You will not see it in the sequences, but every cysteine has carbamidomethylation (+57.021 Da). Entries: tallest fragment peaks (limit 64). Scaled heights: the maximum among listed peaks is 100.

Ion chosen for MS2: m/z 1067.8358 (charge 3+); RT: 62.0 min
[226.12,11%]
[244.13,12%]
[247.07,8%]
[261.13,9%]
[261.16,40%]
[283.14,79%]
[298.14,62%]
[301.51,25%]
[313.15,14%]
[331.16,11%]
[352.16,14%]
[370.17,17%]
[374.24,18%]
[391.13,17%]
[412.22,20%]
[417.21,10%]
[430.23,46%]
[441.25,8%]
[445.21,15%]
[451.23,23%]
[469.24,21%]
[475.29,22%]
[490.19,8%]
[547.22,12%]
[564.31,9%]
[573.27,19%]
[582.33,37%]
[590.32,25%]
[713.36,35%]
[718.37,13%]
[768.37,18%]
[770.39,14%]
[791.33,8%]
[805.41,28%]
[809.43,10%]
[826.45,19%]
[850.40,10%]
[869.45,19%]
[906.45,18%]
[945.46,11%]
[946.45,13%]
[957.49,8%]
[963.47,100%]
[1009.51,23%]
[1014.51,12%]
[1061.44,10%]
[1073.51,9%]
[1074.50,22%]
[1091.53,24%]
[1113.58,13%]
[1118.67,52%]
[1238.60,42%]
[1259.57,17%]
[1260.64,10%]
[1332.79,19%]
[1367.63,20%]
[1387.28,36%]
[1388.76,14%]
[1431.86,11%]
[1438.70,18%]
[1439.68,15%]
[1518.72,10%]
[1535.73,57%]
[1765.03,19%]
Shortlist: {"LMPGQSVIMGVGSMDYPAEFQGTSQDTLNK": "99%"}
Calculated monoisotopic mass: 3200.4828 Da; Bond coverage: 17 of 29; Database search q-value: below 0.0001; Source protein: Multifunctional oxoglutarate decarboxylase/oxoglutarate dehydrogenase thiamine pyrophosphate-binding subunit/dihydrolipoyllysine-residue succinyltransferase subunit (OGH68_24680, A0ABY6IBF5); Position in protein: 312-341; Organism: Streptomyces peucetius; Neutral mass: 3200.486 Da
Ion assignments:
244.13 → y2-NH3
247.07 → int(MD)
261.16 → y2
283.14 → int(PGQ)
298.14 → int(PAE)
370.17 → int(PGQS)
374.24 → y3
391.13 → int(GSMD)
445.21 → int(PAEF)
469.24 → int(PGQSV)
475.29 → y4
573.27 → int(PAEFQ)
582.33 → int(PGQSVI)
590.32 → y5
713.36 → b7
718.37 → y6
768.37 → y14^2
805.41 → y7
826.45 → b8
906.45 → y8
945.46 → y9-H2O
946.45 → y9-NH3
957.49 → b9
963.47 → y9
1014.51 → b10
1073.51 → y10-H2O
1074.50 → y10-NH3
1091.53 → y10
1113.58 → b11
1238.60 → y11
1367.63 → y12
1535.73 → y14

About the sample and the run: Biological source: Streptomyces peucetius subsp. caesius. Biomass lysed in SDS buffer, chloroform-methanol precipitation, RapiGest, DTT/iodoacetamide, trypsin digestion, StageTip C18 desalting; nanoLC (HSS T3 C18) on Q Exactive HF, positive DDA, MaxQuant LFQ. Protease: trypsin. MS/MS on Q Exactive HF, fragmentation by HCD.